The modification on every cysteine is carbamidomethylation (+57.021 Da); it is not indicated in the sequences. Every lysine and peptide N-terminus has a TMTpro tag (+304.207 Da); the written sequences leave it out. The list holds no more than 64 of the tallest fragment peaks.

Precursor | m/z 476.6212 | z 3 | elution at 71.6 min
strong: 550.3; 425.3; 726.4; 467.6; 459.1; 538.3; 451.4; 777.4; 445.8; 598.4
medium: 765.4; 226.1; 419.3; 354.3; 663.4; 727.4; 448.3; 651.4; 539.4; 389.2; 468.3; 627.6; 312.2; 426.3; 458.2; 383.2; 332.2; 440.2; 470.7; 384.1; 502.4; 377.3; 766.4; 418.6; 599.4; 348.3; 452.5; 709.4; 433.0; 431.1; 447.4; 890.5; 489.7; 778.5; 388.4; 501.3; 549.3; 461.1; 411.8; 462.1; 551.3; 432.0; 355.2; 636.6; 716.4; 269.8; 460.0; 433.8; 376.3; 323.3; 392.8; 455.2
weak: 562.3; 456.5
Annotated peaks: {"312.2": "y2 +HR", "425.3": "y3 +I", "538.3": "y4 +L", "269.8": "y4^2+", "651.4": "y5 +L", "765.4": "y6 +N", "383.2": "y6^2+", "419.3": "b1 +N", "550.3": "b2 +M", "663.4": "b3 +L", "777.4": "b4 +N", "389.2": "b4^2+", "890.5": "b5 +L", "445.8": "b5^2+", "502.4": "b6^2+ +L", "627.6": "b8^2+ +IH", "470.7": "precursor-18^3+", "426.3": "y3 13C", "539.4": "y4 13C", "551.3": "b2 13C", "766.4": "y6 13C", "778.5": "b4 13C"}
Top candidate: NMLNLLIHR
Confidence: 0.99
Other possibilities: none
PTMs: only the fixed ones; Calculated monoisotopic mass: 1426.8403 Da; Intensity explained: 44%; Bond coverage: 8 of 8; Taxon: Homo sapiens; Precursor neutral mass: 1426.842 Da; Peptide ends: one end was not made by the enzyme; Stretches of unproven order: none

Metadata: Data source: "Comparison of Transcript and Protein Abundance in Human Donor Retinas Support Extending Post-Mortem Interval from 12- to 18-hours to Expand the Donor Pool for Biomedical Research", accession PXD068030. Species of origin: Homo sapiens. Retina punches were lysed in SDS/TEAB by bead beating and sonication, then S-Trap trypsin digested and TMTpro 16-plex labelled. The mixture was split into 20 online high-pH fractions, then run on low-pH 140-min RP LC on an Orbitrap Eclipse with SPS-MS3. Recorded for this sample: material: retina (macular punch inferior to fovea); mixed in multiplex: post-mortem interval 12 h and 18 h, 7 donors; fraction: high pH fraction 34% acetonitrile. Proteins were subjected to digestion with trypsin. Spectra were acquired by CID fragmentation; the instrument was Orbitrap Eclipse. MS2 resolution: low (0.5 m/z tolerance).